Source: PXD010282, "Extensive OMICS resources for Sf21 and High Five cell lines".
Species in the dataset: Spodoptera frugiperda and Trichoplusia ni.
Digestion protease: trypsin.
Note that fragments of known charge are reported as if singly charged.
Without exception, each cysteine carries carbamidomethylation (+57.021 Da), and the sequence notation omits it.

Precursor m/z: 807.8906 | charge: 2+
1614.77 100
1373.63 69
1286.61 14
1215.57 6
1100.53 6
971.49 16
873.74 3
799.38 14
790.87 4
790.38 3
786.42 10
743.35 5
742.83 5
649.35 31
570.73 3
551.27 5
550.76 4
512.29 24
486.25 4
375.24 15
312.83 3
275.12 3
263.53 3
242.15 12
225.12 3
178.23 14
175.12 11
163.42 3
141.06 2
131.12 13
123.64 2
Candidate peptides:
1. LQSADEGQHHHSLR (secure)
Modified residues: none | Molecular formula: C66H103N25O23 | Calculated monoisotopic mass: 1613.7659 Da | Error: +0.5 ppm | Bond coverage: 10 of 13 | From protein: Nuclear inhibitor of protein phosphatase 1 (LOC113494160, A0A7E5VIJ1) | Residues: 245-258 | Organism: Trichoplusia ni | Measured neutral mass: 1613.767 Da | Order not shown by the fragments: L1-Q2, G7-Q8, S12-L13
Fragment assignments:
1614.77,prec+
1373.63,y12+
649.35,y5+
512.29,y4+
971.49,y8+
375.24,y3+
1286.61,y11+
799.38,prec-NH3++
242.15,b2+
175.12,y1+
786.42,y6+
1100.53,y9+
1215.57,y10+
742.83,y13-NH3++
550.76,y9++
486.25,y8++
275.12,HH internal
225.12,b2-NH3+